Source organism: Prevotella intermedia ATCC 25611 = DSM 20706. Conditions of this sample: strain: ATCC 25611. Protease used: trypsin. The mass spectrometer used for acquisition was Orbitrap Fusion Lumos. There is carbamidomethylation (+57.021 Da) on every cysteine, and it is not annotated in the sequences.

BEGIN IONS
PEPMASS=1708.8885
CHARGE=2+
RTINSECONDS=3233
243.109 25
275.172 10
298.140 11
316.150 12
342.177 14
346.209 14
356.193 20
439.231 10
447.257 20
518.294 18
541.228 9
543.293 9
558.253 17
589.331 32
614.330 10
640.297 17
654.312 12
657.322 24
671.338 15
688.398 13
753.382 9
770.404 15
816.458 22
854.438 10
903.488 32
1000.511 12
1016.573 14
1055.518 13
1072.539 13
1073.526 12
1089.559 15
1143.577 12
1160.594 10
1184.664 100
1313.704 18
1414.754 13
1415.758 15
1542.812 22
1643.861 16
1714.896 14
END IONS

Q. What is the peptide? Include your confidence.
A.
* VSEVNQITFAAPAFVQATGATEPALSGAVAATAAGK 0.99

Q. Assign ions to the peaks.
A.
- 275.17: y3
- 346.21: y4
- 447.26: y5
- 518.29: y6
- 589.33: y7
- 688.40: y8
- 816.46: y10
- 903.49: y11
- 1016.57: y12
- 1184.66: y14
- 1313.70: y15
- 1414.75: y16
- 1542.81: y18
- 1643.86: y19
- 1714.90: y20
- 316.15: b3
- 657.32: b6
- 770.40: b7
- 1089.56: b10
- 1160.59: b11
- 298.14: b3-H2O
- 640.30: b6-NH3
- 753.38: b7-NH3
- 1000.51: b9-H2O
- 1072.54: b10-NH3
- 1143.58: b11-NH3
- 243.11: internal-NQ
- 342.18: internal-VNQ
- 356.19: internal-NQI
- 543.29: internal-PAFVQ
- 614.33: internal-PAFVQA
- 1415.76: y16 isotope

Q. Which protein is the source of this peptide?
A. Peptidylprolyl isomerase (CUC04_10135, A0A2G9ID54), residues 614 to 649; it is shared, with other genes numbering 12.